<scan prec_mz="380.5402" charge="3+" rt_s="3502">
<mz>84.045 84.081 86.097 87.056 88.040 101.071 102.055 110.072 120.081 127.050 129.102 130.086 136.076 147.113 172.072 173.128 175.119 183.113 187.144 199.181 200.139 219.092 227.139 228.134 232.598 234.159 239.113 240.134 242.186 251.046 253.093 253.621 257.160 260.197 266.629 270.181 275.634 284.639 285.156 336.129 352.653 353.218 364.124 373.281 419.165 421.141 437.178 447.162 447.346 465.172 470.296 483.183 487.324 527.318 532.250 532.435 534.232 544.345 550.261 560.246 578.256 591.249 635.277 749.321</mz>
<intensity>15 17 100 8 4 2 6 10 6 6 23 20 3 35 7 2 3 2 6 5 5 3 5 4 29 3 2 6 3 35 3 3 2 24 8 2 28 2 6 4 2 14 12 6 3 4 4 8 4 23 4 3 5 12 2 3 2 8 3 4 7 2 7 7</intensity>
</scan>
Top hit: EDHTLGNIIK
Chance of being right: 99%
Close rivals: n/a
Chemical formula: C49H82N14O17
Precursor error: +0.5 ppm
Backbone bonds with an ion: 6 of 9
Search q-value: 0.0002
Residues the ladder does not order: E1-T4
Ions assigned: 147.113 (y1); 260.197 (y2); 373.281 (y3); 187.144 (y3 2+); 487.324 (y4); 544.345 (y5); 483.183 (b4); 129.102 (y1-H2O); 130.086 (y1-NH3); 242.186 (y2-H2O); 470.296 (y4-NH3); 527.318 (y5-NH3); 364.124 (b3-H2O); 465.172 (b4-H2O); 578.256 (b5-H2O); 635.277 (b6-H2O); 749.321 (b7-H2O); 102.055 (a1); 172.072 (GN internal); 200.139 (NI-CO internal); 228.134 (NI internal); 239.113 (HT internal); 253.093 (DH internal); 285.156 (LGN internal); 84.045 (imm. E-H2O); 84.081 (imm. K-NH3); 86.097 (imm. L/I); 87.056 (imm. N); 88.040 (imm. D); 110.072 (imm. H)

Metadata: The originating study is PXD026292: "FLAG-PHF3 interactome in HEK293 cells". The sample was obtained from Homo sapiens. Sample details: strain: HEK293T; material: cells (anti-FLAG immunoprecipitate); time: 48 h after transfection. Digestion protease: trypsin. Peptides were fragmented with HCD and the spectra were recorded on Q Exactive.